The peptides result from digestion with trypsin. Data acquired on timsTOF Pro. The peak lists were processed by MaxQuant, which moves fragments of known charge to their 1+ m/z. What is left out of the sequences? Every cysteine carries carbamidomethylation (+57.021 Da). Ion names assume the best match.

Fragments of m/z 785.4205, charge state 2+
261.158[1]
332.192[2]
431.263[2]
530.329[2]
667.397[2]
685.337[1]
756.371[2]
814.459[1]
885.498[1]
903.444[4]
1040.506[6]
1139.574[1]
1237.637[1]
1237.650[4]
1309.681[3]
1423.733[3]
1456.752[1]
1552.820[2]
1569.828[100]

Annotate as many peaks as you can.
685.337 (y5) | 756.371 (y6 +A) | 903.444 (y7 +F) | 1040.506 (y8 +H) | 1139.574 (y9 +V) | 1309.681 (y11 +AV) | 1456.752 (y12 +F) | 261.158 (b2 +LF) | 332.192 (b3 +A) | 431.263 (b4 +V) | 530.329 (b5 +V) | 667.397 (b6 +H) | 814.459 (b7 +F) | 885.498 (b8 +A) | 1237.650 (b11 +SHQ) | 1423.733 (b12 +W) | 1569.828 (precursor)

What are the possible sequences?
LFAVVHFASHQWK (prob. 0.99)

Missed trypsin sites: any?
No missed sites.

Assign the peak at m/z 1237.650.
The ion observed at m/z 1237.650 is b11. It represents the first 11 residues (LFAVVHFASHQ), charge 1+.

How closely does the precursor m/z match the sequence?
The error is +0.8 ppm, given a calculated m/z of 785.4199.

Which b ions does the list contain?
b2, b3, b4, b5, b6, b7, b8, b11 and b12.